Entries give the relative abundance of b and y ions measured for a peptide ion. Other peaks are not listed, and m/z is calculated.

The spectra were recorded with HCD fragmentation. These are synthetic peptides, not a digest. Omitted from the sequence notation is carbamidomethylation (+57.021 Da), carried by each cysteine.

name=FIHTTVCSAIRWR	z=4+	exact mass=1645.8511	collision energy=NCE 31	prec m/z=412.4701
175.12,0.21 <y1>
300.66,0.01 <b5(2+)>
315.70,0.02 <y4(2+)>
351.21,0.09 <y5(2+)>
361.20,0.04 <y2>
394.73,0.40 <y6(2+)>
398.22,0.12 <b3>
462.91,0.09 <y11(3+)>
474.75,1.00 <y7(2+)>
499.27,0.05 <b4>
500.60,0.02 <y12(3+)>
524.28,0.21 <y8(2+)>
565.79,0.02 <b10(2+)>
574.80,0.11 <y9(2+)>
600.31,0.06 <b5>
625.33,0.26 <y10(2+)>
693.86,0.02 <y11(2+)>
788.45,0.02 <y6>

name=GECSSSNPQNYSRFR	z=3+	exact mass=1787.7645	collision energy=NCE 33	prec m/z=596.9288
175.12,0.06 <y1>
187.07,0.16 <b2>
322.19,0.02 <y2>
347.10,0.07 <b3>
421.72,0.02 <y6(2+)>
485.75,0.02 <y7(2+)>
534.27,0.46 <y8(2+)>
591.29,0.14 <y9(2+)>
634.81,0.30 <y10(2+)>
678.33,0.63 <y11(2+)>
721.84,1.00 <y12(2+)>
801.86,0.79 <y13(2+)>
842.43,0.02 <y6>

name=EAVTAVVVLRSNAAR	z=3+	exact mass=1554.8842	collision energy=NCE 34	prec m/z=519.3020
175.12,0.09 <y1>
201.09,0.16 <b2>
300.16,0.02 <b3>
337.69,0.01 <y6(2+)>
394.23,0.04 <y7(2+)>
443.76,0.13 <y8(2+)>
493.30,0.39 <y9(2+)>
518.27,0.03 <y5>
542.83,0.57 <y10(2+)>
578.35,0.65 <y11(2+)>
628.88,1.00 <y12(2+)>
678.41,0.30 <y13(2+)>
713.93,0.05 <y14(2+)>

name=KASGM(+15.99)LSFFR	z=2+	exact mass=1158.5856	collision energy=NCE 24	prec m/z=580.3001
175.12,0.16 <y1>
200.14,0.34 <b2>
287.17,0.09 <b3>
322.19,0.06 <y2>
469.26,0.08 <y3>
480.73,0.02 <y8(2+)>
491.23,0.02 <b5>
516.25,0.03 <y9(2+)>
556.29,0.22 <y4>
604.31,0.10 <b6>
669.37,0.14 <y5>
816.41,0.07 <y6>
838.41,0.08 <b8>
873.43,0.16 <y7>
960.46,1.00 <y8>
985.48,0.11 <b9>
1031.50,0.98 <y9>